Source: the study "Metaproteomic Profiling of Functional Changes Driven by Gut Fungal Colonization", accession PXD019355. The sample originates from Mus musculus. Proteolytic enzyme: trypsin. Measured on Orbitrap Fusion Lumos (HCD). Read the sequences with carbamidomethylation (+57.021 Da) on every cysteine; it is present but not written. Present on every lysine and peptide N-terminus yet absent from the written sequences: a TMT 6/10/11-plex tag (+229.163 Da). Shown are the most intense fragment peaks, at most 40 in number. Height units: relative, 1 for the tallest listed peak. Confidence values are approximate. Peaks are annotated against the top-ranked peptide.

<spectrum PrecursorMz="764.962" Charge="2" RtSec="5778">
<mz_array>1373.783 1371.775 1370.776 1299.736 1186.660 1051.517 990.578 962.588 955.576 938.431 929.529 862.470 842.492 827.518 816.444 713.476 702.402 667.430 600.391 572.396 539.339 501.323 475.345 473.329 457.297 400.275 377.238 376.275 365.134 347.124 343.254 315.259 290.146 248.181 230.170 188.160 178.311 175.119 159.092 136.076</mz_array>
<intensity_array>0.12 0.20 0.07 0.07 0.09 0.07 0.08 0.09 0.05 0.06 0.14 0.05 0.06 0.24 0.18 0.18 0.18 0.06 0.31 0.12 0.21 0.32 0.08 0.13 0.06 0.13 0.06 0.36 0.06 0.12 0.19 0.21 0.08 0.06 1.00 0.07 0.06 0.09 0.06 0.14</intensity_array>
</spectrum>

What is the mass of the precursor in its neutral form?
Evaluating 2 × (m/z − 1.00728) gives 1527.909 Da.

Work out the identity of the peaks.
136.076 Imm-Y, 230.170 intact tag, 315.259 a1, 343.254 b1, 376.275 y1, 400.275 b2, 473.329 a3, 501.323 b3, 539.339 y2, 572.396 a4, 600.391 b4, 702.402 y3, 713.476 b5, 816.444 y4, 827.518 b6, 929.529 y5, 962.588 a7, 990.578 b7, 1186.660 y8

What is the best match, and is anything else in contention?
LGTVLNYYK
Chance of being right: 0.99

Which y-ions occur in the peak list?
y1, y2, y3, y4, y5 and y8.

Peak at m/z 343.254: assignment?
At m/z 343.254 the ion is b1, which denotes the first residue (L), charge 1+.

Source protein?
Cytochrome P450 3A11 (Cyp3a11, Q64459), residues 47 to 55; it is shared, with other genes numbering 2.